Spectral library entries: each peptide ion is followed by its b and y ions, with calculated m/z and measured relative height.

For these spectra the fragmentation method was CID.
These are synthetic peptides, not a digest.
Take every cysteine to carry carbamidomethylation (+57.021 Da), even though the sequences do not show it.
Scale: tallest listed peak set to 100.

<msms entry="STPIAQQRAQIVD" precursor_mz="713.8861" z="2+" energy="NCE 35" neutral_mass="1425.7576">
<m_z>233.11 286.14 346.20 351.20 399.22 415.23 470.26 474.26 477.26 479.26 541.29 545.29 571.32 597.83 598.32 619.85 647.37 670.37 701.39 726.38 829.45 882.48 953.52 957.51 1028.55 1081.57 1141.63 1194.66 1238.69 1293.73</m_z>
<abundance>2 1 5 1 2 1 2 4 1 1 13 3 2 57 25 100 64 3 7 1 6 6 12 7 11 25 1 6 2 1</abundance>
<ion>"y2" "b3" "y3" "y6 2+" "b4" "y7 2+" "b5" "y4" "b9 2+" "y8 2+" "b10 2+" "y5" "y10 2+" "b11 2+" "b6" "y11 2+" "b12 2+" "y12 2+" "y6" "b7" "y7" "b8" "b9" "y8" "y9" "b10" "y10" "b11" "y11" "b12"</ion>
</msms>

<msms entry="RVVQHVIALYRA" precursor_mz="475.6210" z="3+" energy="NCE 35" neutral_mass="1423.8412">
<m_z>205.11 242.16 246.16 256.18 297.17 310.68 353.72 355.25 360.22 403.25 409.22 416.76 452.28 483.30 508.82 522.30 535.81 585.34 590.35 593.34 620.36 634.88 668.40 706.42 719.43 805.49 832.52 903.55 942.55 1016.64 1268.75</m_z>
<abundance>1 1 1 1 16 79 2 1 100 9 8 35 26 18 3 14 1 1 1 46 41 1 1 90 4 9 1 1 1 1 1</abundance>
<ion>"y3 2+" "b4 2+" "y2" "b2" "y5 2+" "b5 2+" "y6 2+" "b3" "b6 2+" "y7 2+" "y3" "b7 2+" "b8 2+" "b4" "b9 2+" "y4" "y9 2+" "y10 2+" "b10 2+" "y5" "b5" "y11 2+" "b11 2+" "y6" "b6" "y7" "b7" "b8" "y8" "b9" "y11"</ion>
</msms>

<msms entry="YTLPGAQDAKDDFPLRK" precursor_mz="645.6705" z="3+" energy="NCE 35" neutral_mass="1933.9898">
<m_z>208.65 257.18 265.12 303.21 330.71 378.20 388.23 416.30 445.74 475.26 509.79 513.35 523.27 532.28 545.31 580.78 602.82 603.31 638.30 660.42 666.85 702.37 711.83 731.37 760.36 775.45 779.40 835.95 846.40 886.47 890.47 894.95 917.44 1018.57 1045.53 1089.61 1160.56 1204.63 1275.59 1332.69 1422.65</m_z>
<abundance>1 1 4 1 4 1 1 1 1 1 1 3 1 1 4 1 1 1 1 4 1 1 1 8 1 2 100 40 1 7 1 1 1 1 1 1 1 1 1 1 1</abundance>
<ion>"y3 2+" "y4 2+" "b2" "y2" "y5 2+" "b3" "y6 2+" "y3" "y7 2+" "b4" "y8 2+" "y4" "b10 2+" "b5" "y9 2+" "b11 2+" "y10 2+" "b6" "b12 2+" "y5" "y11 2+" "y12 2+" "b13 2+" "b7" "b14 2+" "y6" "y14 2+" "y15 2+" "b8" "y16 2+" "y7" "b16 2+" "b9" "y8" "b10" "y9" "b11" "y10" "b12" "y11" "b13"</ion>
</msms>